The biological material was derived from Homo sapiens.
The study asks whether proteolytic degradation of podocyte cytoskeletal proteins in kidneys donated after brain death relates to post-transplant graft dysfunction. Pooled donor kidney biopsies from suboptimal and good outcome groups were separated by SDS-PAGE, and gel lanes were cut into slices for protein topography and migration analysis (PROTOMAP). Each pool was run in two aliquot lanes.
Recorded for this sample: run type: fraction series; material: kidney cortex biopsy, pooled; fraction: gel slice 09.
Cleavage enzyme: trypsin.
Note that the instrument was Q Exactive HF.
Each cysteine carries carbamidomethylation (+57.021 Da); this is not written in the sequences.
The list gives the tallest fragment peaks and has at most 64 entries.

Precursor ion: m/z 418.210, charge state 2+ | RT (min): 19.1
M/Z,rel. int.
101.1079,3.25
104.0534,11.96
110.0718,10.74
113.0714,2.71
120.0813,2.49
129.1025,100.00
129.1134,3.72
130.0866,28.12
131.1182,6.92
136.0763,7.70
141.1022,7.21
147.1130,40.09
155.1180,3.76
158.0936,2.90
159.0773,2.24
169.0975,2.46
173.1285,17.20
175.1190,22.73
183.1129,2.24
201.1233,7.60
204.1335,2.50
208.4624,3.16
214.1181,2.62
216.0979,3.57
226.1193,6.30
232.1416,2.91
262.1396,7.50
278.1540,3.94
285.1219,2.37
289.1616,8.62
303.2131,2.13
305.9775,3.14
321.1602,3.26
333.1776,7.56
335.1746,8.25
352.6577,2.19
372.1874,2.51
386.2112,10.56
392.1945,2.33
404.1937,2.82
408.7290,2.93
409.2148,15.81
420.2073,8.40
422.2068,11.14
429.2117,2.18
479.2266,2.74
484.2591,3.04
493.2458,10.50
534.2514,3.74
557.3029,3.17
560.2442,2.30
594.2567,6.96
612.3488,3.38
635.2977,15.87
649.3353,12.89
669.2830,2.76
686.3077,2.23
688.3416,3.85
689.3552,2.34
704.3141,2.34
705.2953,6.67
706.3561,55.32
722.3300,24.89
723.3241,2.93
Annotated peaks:
- immonium K, 101.1079
- y1-18, 129.1025
- y1-17, 130.0866
- y1, 147.1130
- a2, 173.1285
- b2-18, 183.1129
- b2, 201.1233
- y2, 262.1396
- y3, 333.1776
- y4, 420.2073
- y5, 534.2514
- y6, 635.2977
- y7-18, 704.3141
- y7, 722.3300
Top candidate: LSTNSADK
Estimated confidence: 99%
Chemical formula: C33H58N10O15 | Monoisotopic mass: 834.4083 Da | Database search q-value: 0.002 | Protein match: Amino acid transporter heavy chain SLC3A1 (SLC3A1, Q07837) | Protein's organism: Homo sapiens | Stretches of unproven order: none